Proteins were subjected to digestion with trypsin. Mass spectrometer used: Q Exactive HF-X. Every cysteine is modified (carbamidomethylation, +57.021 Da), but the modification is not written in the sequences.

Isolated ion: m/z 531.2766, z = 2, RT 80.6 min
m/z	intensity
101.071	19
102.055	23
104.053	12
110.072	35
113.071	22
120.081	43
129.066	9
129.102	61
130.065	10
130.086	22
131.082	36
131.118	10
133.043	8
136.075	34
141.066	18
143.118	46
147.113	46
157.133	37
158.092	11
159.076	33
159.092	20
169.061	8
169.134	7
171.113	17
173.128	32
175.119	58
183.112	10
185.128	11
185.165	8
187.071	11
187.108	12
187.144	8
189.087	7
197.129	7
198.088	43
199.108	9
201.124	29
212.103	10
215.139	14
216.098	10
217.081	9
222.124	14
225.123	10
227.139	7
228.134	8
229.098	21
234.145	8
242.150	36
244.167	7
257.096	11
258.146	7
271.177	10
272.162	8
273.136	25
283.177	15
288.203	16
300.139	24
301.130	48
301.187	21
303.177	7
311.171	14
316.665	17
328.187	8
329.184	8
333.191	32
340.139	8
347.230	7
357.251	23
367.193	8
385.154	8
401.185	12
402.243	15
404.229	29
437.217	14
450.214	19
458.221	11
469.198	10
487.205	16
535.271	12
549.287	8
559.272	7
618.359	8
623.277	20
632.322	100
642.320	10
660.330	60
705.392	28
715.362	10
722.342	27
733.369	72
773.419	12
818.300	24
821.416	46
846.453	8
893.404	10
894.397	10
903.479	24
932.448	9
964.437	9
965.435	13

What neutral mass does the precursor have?
The m/z less the proton mass (1.00728), all multiplied by 2, is 1060.539 Da.

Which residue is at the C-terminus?
K (lysine).

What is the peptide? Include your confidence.
#1 GTGITPMAWK (prob. 99%)

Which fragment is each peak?
104.053: M immonium
129.102: y1-18
130.086: y1-17
131.082: a2
141.066: b2-18
147.113: y1
159.076: b2
159.092: W immonium
198.088: b3-18
216.098: b3
272.162: TGI internal
300.139: PMA internal
301.187: a4
311.171: b4-18
316.665: y5^2+
329.184: b4
333.191: y2
367.193: y6^2+
401.185: TPMA internal
404.229: y3
535.271: y4
632.322: y5
715.362: y6-18
733.369: y6
846.453: y7
903.479: y8

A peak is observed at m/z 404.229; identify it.
Ion: y3. m/z: 404.229. Corresponds to the last 3 residues (AWK), charge 1+.

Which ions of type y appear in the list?
y1, y2, y3, y4, y5, y6, y7 and y8.

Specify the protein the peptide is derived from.
Iron-binding zinc finger CDGSH type domain-containing protein (DPMN_042799, A0A9D4D1L4, Dreissena polymorpha), residues 71 to 80; it is shared, with other genes numbering 1.

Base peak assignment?
The ion y5 accounts for m/z 632.322: the last 5 residues (PMAWK), charge 1+.